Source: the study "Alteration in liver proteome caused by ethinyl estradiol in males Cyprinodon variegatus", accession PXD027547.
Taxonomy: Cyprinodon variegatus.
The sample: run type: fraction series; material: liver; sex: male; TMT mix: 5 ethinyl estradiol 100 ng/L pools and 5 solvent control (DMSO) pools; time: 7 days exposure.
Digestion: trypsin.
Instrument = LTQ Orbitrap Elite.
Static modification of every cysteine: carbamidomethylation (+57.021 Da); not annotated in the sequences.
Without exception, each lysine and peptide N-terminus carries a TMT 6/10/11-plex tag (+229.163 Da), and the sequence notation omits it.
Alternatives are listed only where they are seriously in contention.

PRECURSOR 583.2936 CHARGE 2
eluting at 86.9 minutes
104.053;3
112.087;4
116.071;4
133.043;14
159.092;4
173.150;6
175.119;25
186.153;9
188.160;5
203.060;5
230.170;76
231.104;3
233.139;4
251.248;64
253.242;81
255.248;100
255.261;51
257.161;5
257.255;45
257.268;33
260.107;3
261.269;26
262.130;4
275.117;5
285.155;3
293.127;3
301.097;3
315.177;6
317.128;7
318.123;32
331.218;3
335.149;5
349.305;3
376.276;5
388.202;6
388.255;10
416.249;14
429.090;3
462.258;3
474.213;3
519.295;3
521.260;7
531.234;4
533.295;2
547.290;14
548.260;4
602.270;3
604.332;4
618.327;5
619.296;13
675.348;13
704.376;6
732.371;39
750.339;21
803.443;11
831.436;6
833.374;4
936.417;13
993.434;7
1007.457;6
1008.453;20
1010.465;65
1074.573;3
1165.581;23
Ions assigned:
mz,ion
175.119,y1
335.149,y2
548.260,y5
619.296,y6
750.339,y7
416.249,b1
547.290,b2
618.327,b3
675.348,b4
732.371,b5
831.436,b6
318.123,y2-NH3
474.213,y4-NH3
531.234,y5-NH3
602.270,y6-NH3
388.255,a1
519.295,a2
704.376,a5
803.443,a6
1165.581,precursor
260.107,int(MAG)
285.155,int(AGGV)
317.128,int(GVC)
104.053,immonium M
112.087,immonium R-NH3
133.043,immonium C(cam)
159.092,immonium W
230.170,intact tag
Top candidate: WMAGGVCR (prob. 0.99)
Monoisotopic mass: 1164.5735 Da
Mass error: -0.7 ppm
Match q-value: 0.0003
Organism: Cyprinodon variegatus
Order taken from the database: none